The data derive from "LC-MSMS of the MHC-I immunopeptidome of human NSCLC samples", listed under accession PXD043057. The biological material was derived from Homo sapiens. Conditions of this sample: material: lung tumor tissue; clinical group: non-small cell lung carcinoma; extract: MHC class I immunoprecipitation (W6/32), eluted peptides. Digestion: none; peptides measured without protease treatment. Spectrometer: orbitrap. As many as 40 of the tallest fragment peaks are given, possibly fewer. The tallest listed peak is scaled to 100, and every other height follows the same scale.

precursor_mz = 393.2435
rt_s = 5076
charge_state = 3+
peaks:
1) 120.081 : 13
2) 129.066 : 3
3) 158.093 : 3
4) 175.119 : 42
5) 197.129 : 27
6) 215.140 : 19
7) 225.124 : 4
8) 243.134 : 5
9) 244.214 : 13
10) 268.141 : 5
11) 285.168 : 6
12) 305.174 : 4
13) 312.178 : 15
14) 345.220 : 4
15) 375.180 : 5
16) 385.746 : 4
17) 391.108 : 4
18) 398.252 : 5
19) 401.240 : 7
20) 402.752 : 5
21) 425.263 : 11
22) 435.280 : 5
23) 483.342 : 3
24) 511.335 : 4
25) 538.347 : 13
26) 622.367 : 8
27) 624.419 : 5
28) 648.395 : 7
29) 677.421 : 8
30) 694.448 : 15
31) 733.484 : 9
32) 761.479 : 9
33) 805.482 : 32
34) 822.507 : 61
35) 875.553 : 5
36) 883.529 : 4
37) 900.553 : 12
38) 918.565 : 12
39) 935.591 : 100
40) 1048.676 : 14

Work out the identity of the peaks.
  158.093 y1-NH3
  175.119 y1
  215.140 a2
  225.124 b2-H2O
  243.134 b2
  285.168 int(QR)
  312.178 y2
  398.252 int(LQR)
  425.263 y3
  511.335 int(LLQR)
  538.347 y4
  622.367 b5-H2O
  677.421 y5-NH3
  694.448 y5
  805.482 y6-NH3
  822.507 y6
  918.565 y7-NH3
  935.591 y7
  1048.676 y8

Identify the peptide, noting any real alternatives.
- ELLQRLLHR	very strong, 99%

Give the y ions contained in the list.
y1, y2, y3, y4, y5, y6, y7 and y8.